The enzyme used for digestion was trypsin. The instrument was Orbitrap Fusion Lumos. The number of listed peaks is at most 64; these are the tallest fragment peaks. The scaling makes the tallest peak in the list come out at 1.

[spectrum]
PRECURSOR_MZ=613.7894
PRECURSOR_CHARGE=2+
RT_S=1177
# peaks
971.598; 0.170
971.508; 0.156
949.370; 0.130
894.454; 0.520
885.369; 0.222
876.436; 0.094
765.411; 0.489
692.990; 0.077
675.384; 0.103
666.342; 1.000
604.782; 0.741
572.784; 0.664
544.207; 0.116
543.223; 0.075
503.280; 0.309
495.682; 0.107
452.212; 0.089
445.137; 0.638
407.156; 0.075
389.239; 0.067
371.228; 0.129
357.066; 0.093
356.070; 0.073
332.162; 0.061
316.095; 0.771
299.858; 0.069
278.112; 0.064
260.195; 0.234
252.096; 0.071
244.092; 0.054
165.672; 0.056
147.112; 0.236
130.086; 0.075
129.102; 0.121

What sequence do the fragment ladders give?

The precursor is at m/z 613.7894, its charge is 2+, and its neutral mass is 1225.564 Da.

Reading the y ions from the C-terminus, with water plus a proton (19.018) as the start:
y1 147.112: +128.094 = K
y2 260.195: +113.083 = L/I
y3 389.239: +129.044 = E
y4 503.280: +114.041 = N
y5 666.342: +163.062 = Y
y6 765.411: +99.069 = V
y7 894.454: +129.043 = E
MH+ exceeds the last y ion by 332.12, corresponding to unidentified residues

Putting the steps together: (332.12 Da)EVYNELK. This is not a full sequence. Mass does not tell L from I, so L stands for either.

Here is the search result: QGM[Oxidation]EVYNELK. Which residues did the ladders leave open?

332.12: QGM[Oxidation], 332.115 by calculation
Whole peptide: calculated 1225.565 Da, measured 1225.564.

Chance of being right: 99%
Annotated peaks:
129.102 → y1-H2O
130.086 → y1-NH3
147.112 → y1
244.092 → NE internal
260.195 → y2
278.112 → YN internal
316.095 → b3-NH3
371.228 → y3-H2O
389.239 → y3
407.156 → YNE internal
445.137 → b4-NH3
503.280 → y4
543.223 → b5-H2O
544.207 → b5-NH3
604.782 → precursor-H2O++
666.342 → y5
765.411 → y6
876.436 → y7-H2O
894.454 → y7
949.370 → b8-H2O